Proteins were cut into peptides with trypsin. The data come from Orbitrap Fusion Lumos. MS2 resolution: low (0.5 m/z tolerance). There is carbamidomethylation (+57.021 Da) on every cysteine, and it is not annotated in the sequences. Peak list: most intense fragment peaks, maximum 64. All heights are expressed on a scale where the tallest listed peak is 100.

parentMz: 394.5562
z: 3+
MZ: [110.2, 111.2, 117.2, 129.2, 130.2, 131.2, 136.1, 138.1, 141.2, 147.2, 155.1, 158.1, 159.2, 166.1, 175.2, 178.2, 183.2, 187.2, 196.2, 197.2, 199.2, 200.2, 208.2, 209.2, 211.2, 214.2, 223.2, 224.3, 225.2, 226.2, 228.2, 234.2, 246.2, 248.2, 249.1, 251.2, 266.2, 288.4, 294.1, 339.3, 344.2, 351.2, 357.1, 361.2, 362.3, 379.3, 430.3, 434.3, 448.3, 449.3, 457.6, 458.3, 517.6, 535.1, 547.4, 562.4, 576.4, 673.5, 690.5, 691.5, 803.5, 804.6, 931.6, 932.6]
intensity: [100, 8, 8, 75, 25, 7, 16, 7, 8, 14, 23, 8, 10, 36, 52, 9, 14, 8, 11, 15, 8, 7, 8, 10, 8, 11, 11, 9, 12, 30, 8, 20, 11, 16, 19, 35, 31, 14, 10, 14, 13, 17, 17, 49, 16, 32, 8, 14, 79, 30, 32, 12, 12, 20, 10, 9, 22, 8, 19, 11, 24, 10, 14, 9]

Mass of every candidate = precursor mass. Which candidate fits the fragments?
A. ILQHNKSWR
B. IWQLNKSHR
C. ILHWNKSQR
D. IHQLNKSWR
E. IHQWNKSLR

Answer: D

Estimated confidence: 0.99
Fragment matches:
* 110.2 = imm(H)
* 158.1 = y1-NH3
* 159.2 = imm(W)
* 175.2 = y1
* 223.2 = a2
* 251.2 = b2
* 344.2 = y2-NH3
* 351.2 = a3
* 361.2 = y2
* 379.3 = b3
* 430.3 = y3-H2O
* 448.3 = y3
* 449.3 = y3 13C
* 535.1 = y8++
* 576.4 = y4
* 673.5 = y5-NH3
* 690.5 = y5
* 691.5 = y5 13C
* 803.5 = y6
* 804.6 = y6 13C
* 931.6 = y7
* 932.6 = y7 13C